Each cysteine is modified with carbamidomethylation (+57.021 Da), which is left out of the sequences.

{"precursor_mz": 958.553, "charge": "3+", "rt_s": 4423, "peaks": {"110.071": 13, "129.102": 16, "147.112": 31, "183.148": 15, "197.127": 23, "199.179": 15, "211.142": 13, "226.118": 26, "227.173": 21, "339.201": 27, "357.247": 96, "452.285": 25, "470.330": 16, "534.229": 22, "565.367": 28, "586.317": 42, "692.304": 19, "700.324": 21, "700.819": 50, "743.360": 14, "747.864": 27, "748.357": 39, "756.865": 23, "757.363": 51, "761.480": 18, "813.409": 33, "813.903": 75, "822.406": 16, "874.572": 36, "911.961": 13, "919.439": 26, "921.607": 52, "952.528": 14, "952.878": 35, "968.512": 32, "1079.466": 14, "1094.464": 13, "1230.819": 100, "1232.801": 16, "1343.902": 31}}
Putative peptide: QGIHDMLEHGGNKILPVLPQLIIPIK
Chance of being right: 60%
Lower-ranked matches: nothing close
What each peak is: {"1230.82": "y(11)", "357.25": "y(3)", "813.90": "b(15)-NH3²⁺", "921.61": "y(8)", "757.36": "b(14)-NH3²⁺", "700.82": "b(13)-NH3²⁺", "952.88": "p-NH3³⁺", "813.41": "b(15)-H2O²⁺", "968.51": "b(18)-NH3²⁺", "147.11": "y(1)", "1343.90": "y(12)", "565.37": "internal-PQLII", "339.20": "internal-LPQ", "226.12": "internal-PQ", "452.29": "internal-LPQL", "197.13": "internal-PV", "756.87": "b(14)-H2O²⁺", "534.23": "b(5)-NH3", "227.17": "internal-IL", "700.32": "b(13)-H2O²⁺", "129.10": "y(1)-H2O", "470.33": "y(4)", "822.41": "b(15)²⁺", "199.18": "internal-IL-CO", "183.15": "internal-LP-CO", "211.14": "internal-LP", "110.07": "immonium H", "911.96": "b(17)-NH3²⁺"}

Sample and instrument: The sample originates from Homo sapiens. Part of the Human Proteome Project chromosome-centric effort to find missing proteins in ejaculated human spermatozoa. Sperm proteins were fractionated and analysed by shotgun LC-MS/MS, with candidate missing proteins validated by targeted LC-SRM and antibody-based methods. Sample conditions: material: ejaculated spermatozoa. The proteins underwent trypsin digestion. Peptide fragmentation: HCD.